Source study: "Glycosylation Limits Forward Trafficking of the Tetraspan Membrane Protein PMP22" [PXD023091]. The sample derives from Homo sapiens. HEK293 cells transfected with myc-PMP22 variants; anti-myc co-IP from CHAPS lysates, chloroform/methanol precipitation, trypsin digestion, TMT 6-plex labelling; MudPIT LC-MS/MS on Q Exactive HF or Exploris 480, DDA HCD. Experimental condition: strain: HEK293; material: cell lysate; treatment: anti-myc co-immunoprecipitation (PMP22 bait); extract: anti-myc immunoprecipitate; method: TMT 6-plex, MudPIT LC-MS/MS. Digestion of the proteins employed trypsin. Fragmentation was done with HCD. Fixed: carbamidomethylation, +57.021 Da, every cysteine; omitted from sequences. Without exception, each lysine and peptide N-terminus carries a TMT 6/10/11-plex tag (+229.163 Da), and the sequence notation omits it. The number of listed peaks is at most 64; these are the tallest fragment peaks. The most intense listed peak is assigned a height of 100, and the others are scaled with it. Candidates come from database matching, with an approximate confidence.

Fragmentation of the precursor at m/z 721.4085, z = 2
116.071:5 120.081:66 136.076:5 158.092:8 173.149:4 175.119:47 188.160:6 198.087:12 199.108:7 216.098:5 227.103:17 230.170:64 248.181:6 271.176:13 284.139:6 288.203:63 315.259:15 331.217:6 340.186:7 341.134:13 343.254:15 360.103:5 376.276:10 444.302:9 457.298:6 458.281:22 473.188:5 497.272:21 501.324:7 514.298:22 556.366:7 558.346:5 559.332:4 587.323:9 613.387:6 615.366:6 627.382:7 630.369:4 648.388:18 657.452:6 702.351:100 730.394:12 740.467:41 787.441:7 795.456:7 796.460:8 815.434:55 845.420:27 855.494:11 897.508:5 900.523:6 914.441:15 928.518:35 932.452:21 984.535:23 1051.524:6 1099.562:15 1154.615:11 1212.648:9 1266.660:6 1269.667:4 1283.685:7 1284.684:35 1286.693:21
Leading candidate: LDEDIIPELR
Confidence: 0.99
Mods: only the fixed ones; Formula: C61[13C]4H109N14[15N]O21; Theoretical neutral mass: 1440.8027 Da; Precursor mass error: -0.2 ppm; Explained intensity: 62%; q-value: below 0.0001; From protein: Zinc finger MYM-type protein 1 (ZMYM1, Q5SVZ6); Location: 1019-1028; Organism: Homo sapiens; Observed mass: 1440.802 Da; Stretches of unproven order: P7-E8
Identified fragments:
702.351 → b4
230.170 → intact tag
288.203 → y2
815.434 → b5
175.119 → y1
740.467 → y6
928.518 → b6
984.535 → y8
458.281 → b2
514.298 → y4
497.272 → y4-NH3
227.103 → internal PE
1099.562 → y9
315.259 → a1
343.254 → b1
271.176 → y2-NH3
1154.615 → b8
855.494 → y7
587.323 → b3
158.092 → y1-NH3
340.186 → internal IPE
199.108 → internal PE-CO
627.382 → y5
787.441 → a5
900.523 → a6
360.103 → internal DED
473.188 → internal DEDI
559.332 → a3